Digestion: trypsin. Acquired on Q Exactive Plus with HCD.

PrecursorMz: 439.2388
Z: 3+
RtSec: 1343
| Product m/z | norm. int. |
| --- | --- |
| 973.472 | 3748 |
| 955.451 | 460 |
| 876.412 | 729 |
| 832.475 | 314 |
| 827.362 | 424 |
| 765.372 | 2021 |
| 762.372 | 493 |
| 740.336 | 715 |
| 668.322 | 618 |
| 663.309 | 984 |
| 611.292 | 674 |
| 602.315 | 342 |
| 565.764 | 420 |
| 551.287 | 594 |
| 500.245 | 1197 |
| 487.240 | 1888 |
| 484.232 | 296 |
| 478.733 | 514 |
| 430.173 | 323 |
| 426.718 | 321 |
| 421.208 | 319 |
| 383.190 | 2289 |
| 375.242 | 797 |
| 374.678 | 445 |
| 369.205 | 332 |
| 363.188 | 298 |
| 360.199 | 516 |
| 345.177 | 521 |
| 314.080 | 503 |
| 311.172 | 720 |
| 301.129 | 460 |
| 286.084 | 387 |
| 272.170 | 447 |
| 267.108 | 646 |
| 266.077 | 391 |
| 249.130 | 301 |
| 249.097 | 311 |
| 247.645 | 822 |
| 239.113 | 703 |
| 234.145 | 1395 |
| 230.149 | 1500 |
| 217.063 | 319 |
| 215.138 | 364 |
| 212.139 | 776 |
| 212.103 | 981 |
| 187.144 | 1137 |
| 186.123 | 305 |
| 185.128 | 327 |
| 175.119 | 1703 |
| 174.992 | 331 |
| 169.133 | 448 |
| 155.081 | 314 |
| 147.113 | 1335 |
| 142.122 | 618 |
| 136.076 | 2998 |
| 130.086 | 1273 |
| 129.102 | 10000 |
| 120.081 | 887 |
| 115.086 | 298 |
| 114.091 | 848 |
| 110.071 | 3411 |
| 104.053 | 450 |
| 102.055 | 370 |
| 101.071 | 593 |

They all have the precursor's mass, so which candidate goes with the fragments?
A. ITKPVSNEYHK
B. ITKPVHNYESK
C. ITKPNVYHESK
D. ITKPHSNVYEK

Candidate C: ITKPNVYHESK.

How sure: 0.99
Identified fragments:
129.102: y1-18
973.472: y8
110.071: immonium H
136.076: immonium Y
487.240: y8(2+)
234.145: y2
147.113: y1
130.086: y1-17
500.245: y4
187.144: a2
663.309: y5
876.412: y7
311.172: int PNV
740.336: int PNVYHE
611.292: int PNVYH
551.287: y9(2+)
345.177: y3-18
762.372: y6
102.055: immonium E
215.138: b2
430.173: int YHE
363.188: y3